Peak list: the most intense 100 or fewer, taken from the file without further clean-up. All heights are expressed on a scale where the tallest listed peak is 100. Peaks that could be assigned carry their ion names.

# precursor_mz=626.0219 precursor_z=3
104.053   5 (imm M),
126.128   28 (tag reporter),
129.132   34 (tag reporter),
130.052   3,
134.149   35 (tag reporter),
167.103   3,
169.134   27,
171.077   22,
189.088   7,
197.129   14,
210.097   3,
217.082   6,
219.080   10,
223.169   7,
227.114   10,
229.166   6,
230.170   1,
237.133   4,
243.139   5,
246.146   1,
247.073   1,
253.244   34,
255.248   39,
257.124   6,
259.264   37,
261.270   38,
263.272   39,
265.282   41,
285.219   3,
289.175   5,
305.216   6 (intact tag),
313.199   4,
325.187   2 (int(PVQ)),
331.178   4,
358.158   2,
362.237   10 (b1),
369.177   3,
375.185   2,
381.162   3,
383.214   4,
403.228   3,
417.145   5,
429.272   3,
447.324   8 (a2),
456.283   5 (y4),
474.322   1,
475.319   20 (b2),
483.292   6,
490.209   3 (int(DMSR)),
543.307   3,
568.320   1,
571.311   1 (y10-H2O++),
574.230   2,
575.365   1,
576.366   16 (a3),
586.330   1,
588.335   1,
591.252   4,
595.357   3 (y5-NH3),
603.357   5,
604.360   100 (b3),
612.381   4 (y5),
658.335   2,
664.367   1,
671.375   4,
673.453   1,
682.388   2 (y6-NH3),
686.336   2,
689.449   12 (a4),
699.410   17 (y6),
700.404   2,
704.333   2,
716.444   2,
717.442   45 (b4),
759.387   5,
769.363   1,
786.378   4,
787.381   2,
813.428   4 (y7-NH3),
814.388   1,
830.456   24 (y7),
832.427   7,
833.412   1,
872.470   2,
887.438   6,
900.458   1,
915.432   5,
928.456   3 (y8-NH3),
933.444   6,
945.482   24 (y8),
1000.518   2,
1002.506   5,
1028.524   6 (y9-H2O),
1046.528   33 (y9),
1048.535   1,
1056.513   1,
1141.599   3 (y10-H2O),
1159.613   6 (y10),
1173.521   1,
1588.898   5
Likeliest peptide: (tmtpro)-GLEILTDMSRPVQL
ID confidence: high
Modified residues: a TMTpro tag on the N-terminus | Molecular formula: C76[13C]7H143N19[15N]2O25S | Theoretical neutral mass: 1875.0460 Da | Mass error: -1.1 ppm | Bond coverage: 10 of 13 | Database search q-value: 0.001 | Source protein: T-complex protein 1 subunit delta (Cct4, A0A8C2MDL6) | Residues: 144-157 | Taxon: Cricetulus griseus | Neutral mass: 1875.044 Da

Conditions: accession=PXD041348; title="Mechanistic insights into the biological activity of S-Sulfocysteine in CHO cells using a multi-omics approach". Organism of origin: Cricetulus griseus. Sample details: run type: fraction series; strain: CHO-K1 GS; material: cells; extract: tryptic peptides, high pH reversed-phase fraction; fraction: fraction 3. Peptides were produced with trypsin as the protease. Spectra from timsTOF Pro.